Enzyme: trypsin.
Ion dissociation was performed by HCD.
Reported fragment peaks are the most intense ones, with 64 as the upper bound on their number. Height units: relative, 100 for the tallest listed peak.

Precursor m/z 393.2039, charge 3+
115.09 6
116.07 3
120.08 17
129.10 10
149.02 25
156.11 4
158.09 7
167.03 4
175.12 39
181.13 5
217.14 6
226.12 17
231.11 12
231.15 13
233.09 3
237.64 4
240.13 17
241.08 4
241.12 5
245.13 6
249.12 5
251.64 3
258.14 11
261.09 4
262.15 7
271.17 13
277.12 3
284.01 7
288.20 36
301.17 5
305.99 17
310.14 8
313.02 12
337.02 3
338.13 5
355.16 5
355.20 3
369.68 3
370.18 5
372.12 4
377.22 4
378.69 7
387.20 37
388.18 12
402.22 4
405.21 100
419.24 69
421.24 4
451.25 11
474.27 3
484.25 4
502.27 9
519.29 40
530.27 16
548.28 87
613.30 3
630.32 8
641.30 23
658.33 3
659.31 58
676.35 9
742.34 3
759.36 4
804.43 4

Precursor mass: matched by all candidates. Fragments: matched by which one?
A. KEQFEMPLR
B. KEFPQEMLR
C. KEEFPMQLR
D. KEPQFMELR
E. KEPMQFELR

B.

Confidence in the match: very strong, 99%
Explained peaks: 120.08 -> immonium F | 158.09 -> y1-NH3 | 175.12 -> y1 | 226.12 -> internal PQ | 233.09 -> internal EM-CO | 240.13 -> b2-H2O | 241.12 -> b2-NH3 | 245.13 -> internal FP | 249.12 -> internal EF-CO | 251.64 -> b4++ | 258.14 -> b2 | 261.09 -> internal EM | 271.17 -> y2-NH3 | 277.12 -> internal EF | 288.20 -> y2 | 355.16 -> internal PQE | 377.22 -> a3 | 378.69 -> y6-NH3++ | 387.20 -> y6++ | 388.18 -> b3-NH3 | 402.22 -> y3-NH3 | 405.21 -> b3 | 419.24 -> y3 | 474.27 -> a4 | 484.25 -> b4-H2O | 502.27 -> b4 | 530.27 -> y4-H2O | 548.28 -> y4 | 613.30 -> b5-NH3 | 630.32 -> b5 | 658.33 -> y5-H2O | 659.31 -> y5-NH3 | 676.35 -> y5 | 742.34 -> b6-NH3 | 759.36 -> b6